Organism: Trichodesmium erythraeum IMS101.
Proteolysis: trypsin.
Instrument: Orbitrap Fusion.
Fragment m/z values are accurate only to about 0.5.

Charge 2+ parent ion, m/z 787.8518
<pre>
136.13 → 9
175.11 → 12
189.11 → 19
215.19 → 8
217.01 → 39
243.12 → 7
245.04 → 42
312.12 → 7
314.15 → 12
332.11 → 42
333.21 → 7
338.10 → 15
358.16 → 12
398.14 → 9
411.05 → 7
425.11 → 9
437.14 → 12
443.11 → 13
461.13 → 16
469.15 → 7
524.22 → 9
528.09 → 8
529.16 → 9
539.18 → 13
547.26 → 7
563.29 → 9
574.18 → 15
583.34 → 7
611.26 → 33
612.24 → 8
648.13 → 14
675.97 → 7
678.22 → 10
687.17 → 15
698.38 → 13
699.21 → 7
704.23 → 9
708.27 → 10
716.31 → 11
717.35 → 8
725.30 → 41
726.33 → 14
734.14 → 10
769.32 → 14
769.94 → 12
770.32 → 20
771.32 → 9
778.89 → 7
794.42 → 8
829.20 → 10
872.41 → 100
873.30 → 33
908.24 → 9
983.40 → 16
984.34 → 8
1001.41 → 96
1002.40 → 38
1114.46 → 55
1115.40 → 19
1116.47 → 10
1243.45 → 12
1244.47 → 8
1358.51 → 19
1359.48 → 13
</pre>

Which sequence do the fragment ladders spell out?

The precursor, m/z 787.8518 with charge state 2+, has neutral mass 1573.689 Da.

We read the y series from the C-terminus, starting from water plus a proton (19.018):
y1 175.11: +156.09 = R
y2 338.10: +162.99 = Y
y3 437.14: +99.04 = V
y4 524.22: +87.08 = S
y5 611.26: +87.04 = S
y6 725.30: +114.04 = N
y7 872.41: +147.11 = F
y8 1001.41: +129.00 = E
y9 1114.46: +113.05 = L/I
y10 1243.45: +128.99 = E
y11 1358.51: +115.06 = D
Gap between the last y ion and the whole peptide (MH+): 216.19 = maybe D + T, or E + S; order not shown

b ions in order from the N-terminus, measured from a proton (1.007):
b2 217.01: +216.00 = maybe D + T, or E + S; order not shown
b3 332.11: +115.10 = D
b4 461.13: +129.02 = E
b5 574.18: +113.05 = L/I

These singly charged ions give only part of the sequence: [gap 216.00]DELEFNSSVYR. L stands for leucine or isoleucine, which have the same mass.

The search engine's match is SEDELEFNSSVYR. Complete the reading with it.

216.00: SE, 216.075 by calculation
Its calculated mass is 1573.690 Da, and the precursor gives 1573.689.

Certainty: secure, 99%
Interpreted peaks:
136.13 → imm(Y)
175.11 → y1
189.11 → a2
217.01 → b2
314.15 → b3-H2O
332.11 → b3
338.10 → y2
437.14 → y3
443.11 → b4-H2O
461.13 → b4
524.22 → y4
574.18 → b5
611.26 → y5
612.24 → y5 M+1
708.27 → y6-NH3
725.30 → y6
726.33 → y6 M+1
778.89 → parent-H2O++
872.41 → y7
873.30 → y7 M+1
983.40 → y8-H2O
1001.41 → y8
1002.40 → y8 M+1
1114.46 → y9
1115.40 → y9 M+1
1243.45 → y10
1244.47 → y10 M+1
1358.51 → y11
1359.48 → y11 M+1